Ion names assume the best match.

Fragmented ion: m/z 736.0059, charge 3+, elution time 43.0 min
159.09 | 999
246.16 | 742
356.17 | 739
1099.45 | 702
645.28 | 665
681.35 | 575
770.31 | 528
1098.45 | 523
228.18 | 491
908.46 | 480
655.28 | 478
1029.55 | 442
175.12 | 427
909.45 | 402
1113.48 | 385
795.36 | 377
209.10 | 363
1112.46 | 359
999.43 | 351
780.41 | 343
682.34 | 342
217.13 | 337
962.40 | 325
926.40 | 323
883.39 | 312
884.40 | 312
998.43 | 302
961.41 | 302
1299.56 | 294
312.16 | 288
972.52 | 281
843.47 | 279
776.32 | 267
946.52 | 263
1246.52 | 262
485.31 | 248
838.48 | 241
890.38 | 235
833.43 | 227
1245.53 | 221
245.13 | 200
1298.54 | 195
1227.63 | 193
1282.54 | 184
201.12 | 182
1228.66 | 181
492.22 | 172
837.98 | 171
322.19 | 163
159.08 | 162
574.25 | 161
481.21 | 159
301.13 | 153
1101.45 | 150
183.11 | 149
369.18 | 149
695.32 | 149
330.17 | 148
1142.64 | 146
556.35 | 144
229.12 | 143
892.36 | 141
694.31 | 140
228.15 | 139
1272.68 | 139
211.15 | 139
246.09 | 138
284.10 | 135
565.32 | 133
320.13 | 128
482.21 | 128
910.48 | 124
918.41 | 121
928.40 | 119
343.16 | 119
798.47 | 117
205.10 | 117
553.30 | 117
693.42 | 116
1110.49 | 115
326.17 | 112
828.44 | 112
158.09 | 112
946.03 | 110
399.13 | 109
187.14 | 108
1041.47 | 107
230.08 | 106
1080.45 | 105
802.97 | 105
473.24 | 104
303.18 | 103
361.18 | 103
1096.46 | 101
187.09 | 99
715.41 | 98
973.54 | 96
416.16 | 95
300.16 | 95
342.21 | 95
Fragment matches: 175.12 is y1, 246.16 is y2, 361.18 is y3, 492.22 is y4, 655.28 is y5, 770.31 is y6, 883.39 is y7, 998.43 is y8, 1112.46 is y9, 1298.54 is y10, 209.10 is b2, 356.17 is b3, 780.41 is b7, 908.46 is b8, 158.09 is y1-NH3, 326.17 is PLD internal, 343.16 is DVQ internal, 416.16 is WND internal, 473.24 is FPLD internal, 553.30 is PLDVQ internal, 159.09 is immonium W, 884.40 is y7 M+1
Proposed sequence: AHFPLDVQWNDLDYMDAR
Assignment confidence: 0.99
Close rivals: none close
PTMs: none
Precursor mass error: +0.4 ppm
Explained intensity: 31%
Organism: Equus caballus
Residues whose order the peaks leave open: A1-H2, P4-V7
Probable second peptide in the scan: HGFTMAMNAFGDMTNEEFR/3 at m/z 735.98, with 322.19 is y2, 645.28 is b6, 694.31 is y5, 776.32 is b7, 795.36 is y6, 926.40 is y7, 961.41 is b9, 1098.45 is y9

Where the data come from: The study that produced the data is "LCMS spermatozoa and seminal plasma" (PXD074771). The sample derives from Equus caballus. Paired proteomic comparison of seminal plasma and spermatozoa fractions obtained from the same ejaculates of adult stallions. The aim is to compare abundance-based functional specialization between the two semen compartments. Ejaculates separated into seminal plasma and sperm pellet; proteins digested and analysed by Vanquish nanoLC with Orbitrap Exploris 240 in DDA mode; Sequest HT search against horse UniProt proteome, 1% FDR. Conditions of this sample: material: seminal plasma. The proteins were cleaved with trypsin. Fragmentation: HCD.